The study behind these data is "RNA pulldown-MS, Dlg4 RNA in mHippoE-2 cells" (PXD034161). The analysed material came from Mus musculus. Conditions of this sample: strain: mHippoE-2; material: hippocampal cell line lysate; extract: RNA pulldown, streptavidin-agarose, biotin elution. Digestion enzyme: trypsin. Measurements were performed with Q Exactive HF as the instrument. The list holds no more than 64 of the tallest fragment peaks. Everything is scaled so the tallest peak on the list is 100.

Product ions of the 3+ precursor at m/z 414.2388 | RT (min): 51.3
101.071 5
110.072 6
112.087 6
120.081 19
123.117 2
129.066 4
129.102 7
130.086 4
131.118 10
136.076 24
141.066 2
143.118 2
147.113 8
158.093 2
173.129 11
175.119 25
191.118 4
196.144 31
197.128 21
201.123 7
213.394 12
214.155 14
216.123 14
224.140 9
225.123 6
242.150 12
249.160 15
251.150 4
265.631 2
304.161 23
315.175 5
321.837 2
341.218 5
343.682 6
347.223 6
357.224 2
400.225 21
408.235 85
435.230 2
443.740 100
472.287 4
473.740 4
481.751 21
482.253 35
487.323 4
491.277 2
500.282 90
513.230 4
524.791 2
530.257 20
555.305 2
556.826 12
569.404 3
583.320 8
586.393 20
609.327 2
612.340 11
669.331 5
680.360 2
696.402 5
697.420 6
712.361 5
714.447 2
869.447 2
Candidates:
- QLLSLRPEER - very strong, 99%
Mods: none | Chemical formula: C53H93N17O17 | Theoretical neutral mass: 1239.6935 Da | Explained intensity: 59% | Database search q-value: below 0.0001 | Source protein: ATP-dependent DNA helicase Q4 (Recql4, Q75NR7) | Protein positions: 1153-1162 | Species: Mus musculus | Precursor neutral mass: 1239.695 Da | Order not fixed by the main ion series: P7-E8
Peak identities: 175.119 -> y1 +R, 304.161 -> y2 +E, 530.257 -> y4 +PE, 265.631 -> y4^2, 343.682 -> y5^2 +R, 400.225 -> y6^2 +L, 443.740 -> y7^2 +S, 500.282 -> y8^2 +L, 556.826 -> y9^2 +L, 242.150 -> b2 +QL, 158.093 -> y1-NH3, 513.230 -> y4-NH3, 669.331 -> y5-NH3, 869.447 -> y7-NH3, 435.230 -> y7-NH3^2, 491.277 -> y8-H2O^2, 224.140 -> b2-H2O, 225.123 -> b2-NH3, 347.223 -> b6-H2O^2, 524.791 -> b9-H2O^2, 101.071 -> a1, 214.155 -> a2, 408.235 -> p-H2O^3, 173.129 -> int(LS-CO), 201.123 -> int(LS), 357.224 -> int(SLR), 112.087 -> imm R-NH3